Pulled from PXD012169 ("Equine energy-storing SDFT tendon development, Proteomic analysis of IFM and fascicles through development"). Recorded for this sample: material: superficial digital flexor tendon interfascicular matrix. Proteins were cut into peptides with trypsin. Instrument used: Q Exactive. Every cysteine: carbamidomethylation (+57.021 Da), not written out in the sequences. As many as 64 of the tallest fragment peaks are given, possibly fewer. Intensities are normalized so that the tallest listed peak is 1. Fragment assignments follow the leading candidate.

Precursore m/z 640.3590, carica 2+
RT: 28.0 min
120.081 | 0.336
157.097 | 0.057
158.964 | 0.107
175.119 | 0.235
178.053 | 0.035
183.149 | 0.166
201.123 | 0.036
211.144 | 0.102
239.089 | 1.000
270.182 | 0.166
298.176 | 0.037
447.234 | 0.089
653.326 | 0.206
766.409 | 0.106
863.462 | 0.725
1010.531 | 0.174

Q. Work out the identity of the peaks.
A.
| m/z | ion |
|---|---|
| 120.081 | immonium F |
| 157.097 | b2 |
| 175.119 | y1 |
| 183.149 | int(PI-CO) |
| 201.123 | int(IS) |
| 211.144 | int(PI) |
| 270.182 | b3 |
| 298.176 | int(PIS) |
| 653.326 | y5 |
| 766.409 | y6 |
| 863.462 | y7 |
| 1010.531 | y8 |

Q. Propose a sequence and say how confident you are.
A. VGIFPISYVER, 99%

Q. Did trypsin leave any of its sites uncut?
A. Missed cleavages: none.